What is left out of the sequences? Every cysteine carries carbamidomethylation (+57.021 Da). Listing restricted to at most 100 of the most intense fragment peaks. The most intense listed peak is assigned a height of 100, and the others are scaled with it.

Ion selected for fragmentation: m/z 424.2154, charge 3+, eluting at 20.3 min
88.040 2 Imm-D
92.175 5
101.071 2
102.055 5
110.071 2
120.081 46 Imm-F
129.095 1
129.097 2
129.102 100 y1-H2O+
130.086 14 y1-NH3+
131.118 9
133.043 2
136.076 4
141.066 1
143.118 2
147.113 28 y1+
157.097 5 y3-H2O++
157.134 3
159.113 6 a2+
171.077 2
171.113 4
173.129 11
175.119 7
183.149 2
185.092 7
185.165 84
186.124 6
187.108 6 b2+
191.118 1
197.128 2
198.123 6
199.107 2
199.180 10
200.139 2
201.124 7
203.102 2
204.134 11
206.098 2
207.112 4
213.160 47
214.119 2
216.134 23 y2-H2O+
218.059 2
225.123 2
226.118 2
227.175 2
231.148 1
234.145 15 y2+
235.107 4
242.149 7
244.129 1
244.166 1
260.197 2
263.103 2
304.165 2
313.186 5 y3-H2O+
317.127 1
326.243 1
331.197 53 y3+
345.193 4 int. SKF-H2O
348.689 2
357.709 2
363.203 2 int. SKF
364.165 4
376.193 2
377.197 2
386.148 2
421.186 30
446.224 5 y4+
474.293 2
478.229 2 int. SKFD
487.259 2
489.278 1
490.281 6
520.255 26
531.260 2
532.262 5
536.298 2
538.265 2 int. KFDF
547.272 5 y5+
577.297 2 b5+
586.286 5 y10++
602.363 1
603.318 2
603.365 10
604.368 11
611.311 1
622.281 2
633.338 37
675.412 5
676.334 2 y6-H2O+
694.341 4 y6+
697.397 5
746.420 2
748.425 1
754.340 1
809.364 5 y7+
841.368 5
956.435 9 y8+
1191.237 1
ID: VSKFDFTDPSK
Assignment confidence: 99%
PTMs: none
Monoisotopic mass: 1269.6241 Da
Explained intensity: 43%
Cleavages seen: 10 of 10
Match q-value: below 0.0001
Protein match: DUF3010 domain-containing protein (VSAL_II0589, B6ERL0)
Protein's organism: Aliivibrio salmonicida
Neutral mass: 1269.624 Da
Order not shown by the fragments: none
Another precursor seems to contribute: VLLVGCGK (2+), giving y2+ 204.134, b2+ 213.160, b3+ 326.243, y3+ 364.165, y4+ 421.186, y5+ 520.255, y6+ 633.338, y7+ 746.420

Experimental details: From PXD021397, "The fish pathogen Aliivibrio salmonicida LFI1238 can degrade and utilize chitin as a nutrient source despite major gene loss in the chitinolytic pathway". This one is from Aliivibrio salmonicida LFI1238. Protease for the digest: trypsin. Acquisition: HCD on Q Exactive.